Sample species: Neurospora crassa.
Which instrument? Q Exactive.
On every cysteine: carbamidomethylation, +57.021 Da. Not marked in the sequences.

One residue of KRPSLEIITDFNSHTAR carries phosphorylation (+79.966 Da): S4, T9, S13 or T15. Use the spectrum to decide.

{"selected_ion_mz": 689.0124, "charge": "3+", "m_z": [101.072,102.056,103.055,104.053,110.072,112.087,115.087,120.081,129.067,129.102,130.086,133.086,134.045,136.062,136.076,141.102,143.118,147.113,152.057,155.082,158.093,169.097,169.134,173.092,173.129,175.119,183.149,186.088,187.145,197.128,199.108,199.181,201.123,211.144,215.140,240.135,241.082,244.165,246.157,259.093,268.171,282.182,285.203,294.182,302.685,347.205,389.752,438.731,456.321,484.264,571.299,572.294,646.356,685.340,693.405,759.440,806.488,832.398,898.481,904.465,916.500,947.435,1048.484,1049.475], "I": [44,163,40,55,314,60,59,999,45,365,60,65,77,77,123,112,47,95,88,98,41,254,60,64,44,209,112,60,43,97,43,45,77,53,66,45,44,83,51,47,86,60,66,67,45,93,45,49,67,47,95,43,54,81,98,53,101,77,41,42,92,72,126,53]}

The peptide is KRPS(+79.97)LEIITDFNSHTAR; the site is S4. There is a fit between b7 at 904.465 and y9 at 1048.484 and S4, and none between b7 at 904.465 and y9 at 1048.484 and T9. It is S4, and not S13, that fits y5 at 571.299, y6 at 685.340 and y9 at 1048.484. Modification at S4 explains y5 at 571.299, y6 at 685.340 and y9 at 1048.484; modification at T15 does not.

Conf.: near certain
Ions assigned:
immonium E	102.056
immonium H	110.072
immonium R-NH3	112.087
immonium F	120.081
int(TA-H2O)	155.082
y1-NH3	158.093
int(TA)	173.092
y1	175.119
int(IT-CO)	187.145
int(IT-H2O)	197.128
int(IT)	215.140
y2	246.157
b2	285.203
y3	347.205
y4	484.264
y5	571.299
y5 M+1	572.294
y6	685.340
b6-H3PO4	693.405
b7-H3PO4	806.488
b7	904.465
y8	947.435
y9	1048.484
y9 M+1	1049.475